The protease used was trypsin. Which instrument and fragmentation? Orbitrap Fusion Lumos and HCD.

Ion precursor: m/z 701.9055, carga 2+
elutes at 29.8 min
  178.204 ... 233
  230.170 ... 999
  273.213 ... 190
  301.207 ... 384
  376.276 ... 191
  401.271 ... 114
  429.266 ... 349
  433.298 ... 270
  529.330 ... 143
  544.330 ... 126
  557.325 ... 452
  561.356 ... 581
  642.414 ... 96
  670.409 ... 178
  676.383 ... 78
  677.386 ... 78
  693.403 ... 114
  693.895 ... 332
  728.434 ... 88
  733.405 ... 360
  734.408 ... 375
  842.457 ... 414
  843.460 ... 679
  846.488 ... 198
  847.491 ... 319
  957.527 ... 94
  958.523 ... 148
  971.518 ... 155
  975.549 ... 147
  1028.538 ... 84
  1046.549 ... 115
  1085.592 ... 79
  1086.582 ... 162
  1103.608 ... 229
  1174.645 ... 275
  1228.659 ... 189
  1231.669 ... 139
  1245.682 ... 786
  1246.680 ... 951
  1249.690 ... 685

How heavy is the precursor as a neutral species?
It comes to 1401.796 Da, via (m/z − 1.00728) × 2.

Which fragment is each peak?
cleaved tag = 230.170, a1 = 273.213, b1 = 301.207, y1 = 376.276, a2 = 401.271, b2 = 429.266, y2 = 433.298, a3 = 529.330, y3-17 = 544.330, b3 = 557.325, y3 = 561.356, a4 = 642.414, b4 = 670.409, y4 = 676.383, y5 = 733.405, b6 = 842.457, y6 = 846.488, y7-17 = 957.527

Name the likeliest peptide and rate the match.
[TMT6plex]-AQQLGDQGK[TMT6plex] (99%)